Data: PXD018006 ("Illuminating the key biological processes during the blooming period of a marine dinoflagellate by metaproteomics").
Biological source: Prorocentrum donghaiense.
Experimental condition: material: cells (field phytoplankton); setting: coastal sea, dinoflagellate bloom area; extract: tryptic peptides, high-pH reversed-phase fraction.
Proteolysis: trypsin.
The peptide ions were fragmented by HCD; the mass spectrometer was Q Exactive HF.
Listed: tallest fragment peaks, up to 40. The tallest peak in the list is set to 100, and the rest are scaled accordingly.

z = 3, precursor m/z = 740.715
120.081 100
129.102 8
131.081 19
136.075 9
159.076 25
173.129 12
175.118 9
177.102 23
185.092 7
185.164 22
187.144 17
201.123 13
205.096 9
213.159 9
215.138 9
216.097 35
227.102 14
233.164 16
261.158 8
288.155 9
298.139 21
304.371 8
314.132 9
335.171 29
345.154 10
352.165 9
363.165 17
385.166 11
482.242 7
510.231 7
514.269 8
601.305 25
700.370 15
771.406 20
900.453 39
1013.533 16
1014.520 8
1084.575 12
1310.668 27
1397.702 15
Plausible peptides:
* SAGFFITVSPEAIEAVSTHTR (prob. 0.99)
Chemical formula: C99H154N26O32
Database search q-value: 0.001
Precursor neutral mass: 2219.123 Da
Peptide ends: one end was not made by the enzyme
Annotation: [(120.081, "immonium F"), (131.081, "a_2"), (159.076, "b_2"), (173.129, "int. TV-CO"), (175.118, "y_1"), (177.102, "int. GF-CO"), (185.092, "int. SP"), (187.144, "int. IT-CO"), (201.123, "int. TV"), (205.096, "int. GF"), (215.138, "int. IT"), (216.097, "b_3"), (227.102, "int. PE"), (233.164, "int. FI-CO"), (261.158, "int. FI"), (288.155, "int. TVS"), (298.139, "int. PEA"), (314.132, "int. SPE"), (335.171, "a_4"), (345.154, "b_4-H2O"), (352.165, "int. GFF"), (363.165, "b_4"), (482.242, "a_5"), (510.231, "b_5"), (514.269, "y_4"), (601.305, "y_5"), (700.370, "y_6"), (771.406, "y_7"), (900.453, "y_8"), (1013.533, "y_9"), (1084.575, "y_10"), (1310.668, "y_12"), (1397.702, "y_13")]